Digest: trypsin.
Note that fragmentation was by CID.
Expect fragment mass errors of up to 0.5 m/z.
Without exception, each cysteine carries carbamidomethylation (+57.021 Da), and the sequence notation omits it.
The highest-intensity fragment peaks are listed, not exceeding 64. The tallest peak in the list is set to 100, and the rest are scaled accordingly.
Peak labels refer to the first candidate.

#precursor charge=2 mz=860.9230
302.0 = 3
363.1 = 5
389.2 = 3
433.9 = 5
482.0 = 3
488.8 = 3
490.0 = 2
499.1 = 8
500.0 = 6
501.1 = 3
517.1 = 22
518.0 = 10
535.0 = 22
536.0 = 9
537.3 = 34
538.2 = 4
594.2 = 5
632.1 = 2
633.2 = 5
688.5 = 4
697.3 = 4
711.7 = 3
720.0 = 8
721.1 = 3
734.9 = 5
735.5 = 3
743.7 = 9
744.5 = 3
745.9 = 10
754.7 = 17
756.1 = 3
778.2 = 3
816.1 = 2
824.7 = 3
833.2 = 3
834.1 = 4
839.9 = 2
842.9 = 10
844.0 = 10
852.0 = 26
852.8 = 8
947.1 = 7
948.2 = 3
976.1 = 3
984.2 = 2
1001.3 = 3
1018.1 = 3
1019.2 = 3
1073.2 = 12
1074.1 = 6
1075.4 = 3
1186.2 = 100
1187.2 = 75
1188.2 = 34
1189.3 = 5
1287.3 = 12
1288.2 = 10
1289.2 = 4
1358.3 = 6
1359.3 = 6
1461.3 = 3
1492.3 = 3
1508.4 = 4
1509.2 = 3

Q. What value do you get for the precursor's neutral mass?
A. First m/z − 1.00728, then × 2: 1719.831 Da.

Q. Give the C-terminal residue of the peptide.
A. Residue: lysine (K).

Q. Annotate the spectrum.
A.
1186.2	y11
1187.2	y11 isotope
852.0	prec-H2O^2+
517.1	b5-H2O
535.0	b5
1287.3	y12
1288.2	y12 isotope
743.7	y14^2+
536.0	b5 isotope
720.0	y6
947.1	y8
1359.3	y13 isotope
1358.3	y13
433.9	b4
633.2	y5
721.1	y6 isotope
948.2	y8 isotope
756.1	b8-H2O
833.2	y7
1018.1	y9
1461.3	b14
632.1	b6
984.2	b10-NH3
816.1	y7-NH3

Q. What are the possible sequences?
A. FSQATPAANLSEEDLK
Probability: 95%

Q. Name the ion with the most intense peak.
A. At m/z 1186.2: y11, corresponding to the last 11 residues (PAANLSEEDLK), charge 1+.

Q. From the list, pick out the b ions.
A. b4, b5, b6 and b14.

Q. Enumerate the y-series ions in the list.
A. y5, y6, y7, y8, y9, y11, y12, y13 and y14.